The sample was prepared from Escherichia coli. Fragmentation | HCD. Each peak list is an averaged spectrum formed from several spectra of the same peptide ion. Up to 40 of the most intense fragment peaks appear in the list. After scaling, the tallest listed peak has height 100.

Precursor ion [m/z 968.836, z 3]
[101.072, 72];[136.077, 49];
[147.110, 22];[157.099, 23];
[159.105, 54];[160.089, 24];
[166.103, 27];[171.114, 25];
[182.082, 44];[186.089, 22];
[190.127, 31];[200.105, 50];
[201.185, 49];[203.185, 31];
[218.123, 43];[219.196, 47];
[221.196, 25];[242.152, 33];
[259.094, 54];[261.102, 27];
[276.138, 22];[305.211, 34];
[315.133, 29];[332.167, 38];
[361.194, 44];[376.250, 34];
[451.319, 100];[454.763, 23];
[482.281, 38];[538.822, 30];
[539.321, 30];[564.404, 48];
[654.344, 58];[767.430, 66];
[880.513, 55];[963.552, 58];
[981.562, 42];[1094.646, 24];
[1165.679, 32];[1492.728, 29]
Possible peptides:
  [+304.2054]-AYDLLTLAQGEFQADTAVAGLQAAY, 90%
Modified residues: an iTRAQ 8-plex tag on the N-terminus
Monoisotopic mass: 2903.4860 Da
Intensity explained: 42%
Cleavages seen: 9 of 24
Order taken from the database: Q9-A24
Fragment annotation:
[101.072, 72] = Q immonium;[136.077, 49] = Y immonium;
[147.110, 22] = ?;[157.099, 23] = ?;
[159.105, 54] = ?;[160.089, 24] = ?;
[166.103, 27] = ?;[171.114, 25] = ?;
[182.082, 44] = y1;[186.089, 22] = ?;
[190.127, 31] = ?;[200.105, 50] = ?;
[201.185, 49] = ?;[203.185, 31] = ?;
[218.123, 43] = ?;[219.196, 47] = ?;
[221.196, 25] = ?;[242.152, 33] = internal AVA;
[259.094, 54] = ?;[261.102, 27] = ?;
[276.138, 22] = ?;[305.211, 34] = whole tag;
[315.133, 29] = internal QGE;[332.167, 38] = ?;
[361.194, 44] = ?;[376.250, 34] = b1;
[451.319, 100] = ?;[454.763, 23] = ?;
[482.281, 38] = ?;[538.822, 30] = ?;
[539.321, 30] = b2;[564.404, 48] = ?;
[654.344, 58] = b3;[767.430, 66] = b4;
[880.513, 55] = b5;[963.552, 58] = b6-H2O;
[981.562, 42] = b6;[1094.646, 24] = b7;
[1165.679, 32] = b8;[1492.728, 29] = ?